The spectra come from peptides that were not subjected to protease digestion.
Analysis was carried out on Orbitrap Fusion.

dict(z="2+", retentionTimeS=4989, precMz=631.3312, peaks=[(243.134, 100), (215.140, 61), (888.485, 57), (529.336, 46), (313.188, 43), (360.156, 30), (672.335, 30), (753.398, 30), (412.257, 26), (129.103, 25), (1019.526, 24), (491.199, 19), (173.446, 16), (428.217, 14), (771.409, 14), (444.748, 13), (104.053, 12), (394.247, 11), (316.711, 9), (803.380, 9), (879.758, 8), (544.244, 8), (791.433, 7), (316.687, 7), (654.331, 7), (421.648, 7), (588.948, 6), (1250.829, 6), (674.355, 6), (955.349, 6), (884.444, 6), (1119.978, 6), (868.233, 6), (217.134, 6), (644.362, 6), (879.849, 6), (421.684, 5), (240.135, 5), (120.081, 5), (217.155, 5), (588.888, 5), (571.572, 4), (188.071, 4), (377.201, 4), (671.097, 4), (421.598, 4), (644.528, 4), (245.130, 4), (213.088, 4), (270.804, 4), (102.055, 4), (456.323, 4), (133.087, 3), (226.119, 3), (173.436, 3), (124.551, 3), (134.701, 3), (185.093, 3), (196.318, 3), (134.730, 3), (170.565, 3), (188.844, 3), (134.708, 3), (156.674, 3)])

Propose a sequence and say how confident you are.
IEMPFDPSKVV - very high

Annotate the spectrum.
y2: 217.155
y5: 529.336
y6: 644.362
y7: 791.433
y8: 888.485
y8++: 444.748
y9: 1019.526
b2: 243.134
a2: 215.140
int PS: 185.093
int DP: 213.088
int PF-CO: 217.134
int PF: 245.130
int PSK: 313.188
int PFD: 360.156
int PSKV: 412.257
int DPSK: 428.217
int MPFD: 491.199
int PFDPS: 544.244
int PFDPSK: 672.335
imm. E: 102.055
imm. M: 104.053
imm. F: 120.081

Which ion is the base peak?
You are looking at b2 at m/z 243.134, which corresponds to the first 2 residues (IE), charge 1+.